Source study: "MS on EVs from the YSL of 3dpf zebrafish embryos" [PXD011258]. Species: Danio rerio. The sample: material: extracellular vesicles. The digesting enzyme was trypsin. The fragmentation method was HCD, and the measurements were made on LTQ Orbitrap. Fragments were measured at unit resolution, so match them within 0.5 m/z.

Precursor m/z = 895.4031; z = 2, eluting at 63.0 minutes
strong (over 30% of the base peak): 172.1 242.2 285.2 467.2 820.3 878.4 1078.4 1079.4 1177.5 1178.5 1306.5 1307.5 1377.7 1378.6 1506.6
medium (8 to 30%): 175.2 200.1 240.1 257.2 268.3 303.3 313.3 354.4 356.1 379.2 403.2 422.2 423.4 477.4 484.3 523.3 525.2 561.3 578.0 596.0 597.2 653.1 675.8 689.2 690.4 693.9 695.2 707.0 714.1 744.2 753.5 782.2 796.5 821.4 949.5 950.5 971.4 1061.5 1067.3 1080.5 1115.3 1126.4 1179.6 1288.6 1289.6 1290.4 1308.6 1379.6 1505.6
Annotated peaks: 175.2 y1 | 303.3 y2 | 561.3 y4 | 820.3 y6 | 949.5 y7 | 1078.4 y8 | 1177.5 y9 | 1306.5 y10 | 1377.7 y11 | 1505.6 y12 | 753.5 y12 2+ | 172.1 b2 | 285.2 b3 | 484.3 b5 | 1288.6 y10-H2O | 1289.6 y10-NH3 | 268.3 b3-NH3 | 467.2 b5-NH3 | 257.2 a3 | 1290.4 y10-NH3 isotope
Interpretation: GNIQAEVEEMQEEQR
Confidence: high
Modifications: none
Chemical formula: C71H116N22O30S
Theoretical neutral mass: 1788.7948 Da
Intensity explained: 37%
Cleavages seen: 11 of 14
Organism: Danio rerio